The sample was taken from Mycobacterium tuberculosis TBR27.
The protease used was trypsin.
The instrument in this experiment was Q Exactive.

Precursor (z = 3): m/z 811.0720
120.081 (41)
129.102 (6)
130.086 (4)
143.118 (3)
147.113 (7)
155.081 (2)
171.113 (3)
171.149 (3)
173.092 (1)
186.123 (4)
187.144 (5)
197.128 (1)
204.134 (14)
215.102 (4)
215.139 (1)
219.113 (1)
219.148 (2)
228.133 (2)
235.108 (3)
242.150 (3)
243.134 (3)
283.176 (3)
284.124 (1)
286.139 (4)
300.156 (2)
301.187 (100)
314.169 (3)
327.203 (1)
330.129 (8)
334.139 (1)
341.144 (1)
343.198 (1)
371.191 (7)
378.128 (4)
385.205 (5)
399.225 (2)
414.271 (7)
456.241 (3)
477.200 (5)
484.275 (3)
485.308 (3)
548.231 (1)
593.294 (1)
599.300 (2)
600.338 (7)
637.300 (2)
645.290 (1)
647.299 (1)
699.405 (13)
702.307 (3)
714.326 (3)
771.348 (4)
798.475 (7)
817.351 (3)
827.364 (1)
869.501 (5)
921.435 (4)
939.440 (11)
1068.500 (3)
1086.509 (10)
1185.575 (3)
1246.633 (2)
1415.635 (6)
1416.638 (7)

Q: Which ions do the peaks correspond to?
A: y3 (301.187), imm F (120.081), y2 (204.134), y7 (699.405), b10 (939.440), b11 (1086.509), int(VDD) (330.129), b14+i (1416.638), y1 (147.113), y8 (798.475), b4 (371.191), y6 (600.338), y4 (414.271), b14 (1415.635), y1-H2O (129.102), int(AVVD) (385.205), y9 (869.501), int(FVDD) (477.200), int(VDA) (286.139), b10-H2O (921.435), int(VD) (215.102), b8 (771.348), y1-NH3 (130.086), y2-H2O (186.123), int(DDF) (378.128), b5 (484.275), y3-H2O (283.176), y5 (485.308), b12 (1185.575), int(GI-CO) (143.118), int(GI) (171.113), int(IE) (243.134), b11-H2O (1068.500), b3 (242.150), b7 (714.326), int(VVD) (314.169), int(GP) (155.081), int(GIE) (300.156), b6 (599.300), y12 (1246.633), int(VDAI) (399.225), int(AF) (219.113), int(IE-CO) (215.139), int(PAFVDD) (645.290), int(DFA) (334.139), int(DGPA) (341.144), a4 (343.198)

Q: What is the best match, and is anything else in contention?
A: AGIELDDGPAFVDDFAVVDAIPGK
Chance of being right: 99%

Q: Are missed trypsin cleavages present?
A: No.